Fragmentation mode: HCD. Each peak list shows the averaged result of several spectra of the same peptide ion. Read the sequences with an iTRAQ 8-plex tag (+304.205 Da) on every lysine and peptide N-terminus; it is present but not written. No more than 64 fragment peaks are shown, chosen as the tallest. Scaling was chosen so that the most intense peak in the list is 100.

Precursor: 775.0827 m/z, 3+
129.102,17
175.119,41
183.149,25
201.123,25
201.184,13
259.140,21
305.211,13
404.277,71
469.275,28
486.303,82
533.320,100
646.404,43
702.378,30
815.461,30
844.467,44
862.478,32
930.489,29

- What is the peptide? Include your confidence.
    VEIESLFDGVDLSEPLTR	0.99

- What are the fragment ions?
  y1 at 175.119 | y4 at 486.303 | y6 at 702.378 | y7 at 815.461 | y8 at 930.489 | b1 at 404.277 | b2 at 533.320 | b3 at 646.404 | b5 at 862.478 | y2-17 at 259.140 | y4-17 at 469.275 | b5-18 at 844.467 | int. SL at 201.123 | intact tag at 305.211

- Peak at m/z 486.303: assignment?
  m/z: 486.303 | Ion: y4 | Description: the last 4 residues (PLTR), charge 1+

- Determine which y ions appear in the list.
  y1, y4, y6, y7 and y8.

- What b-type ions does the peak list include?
  b1, b2, b3 and b5.

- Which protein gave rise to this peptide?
  Heat shock 70 kDa protein BIP2 (BIP2, Q39043), residues 313 to 330.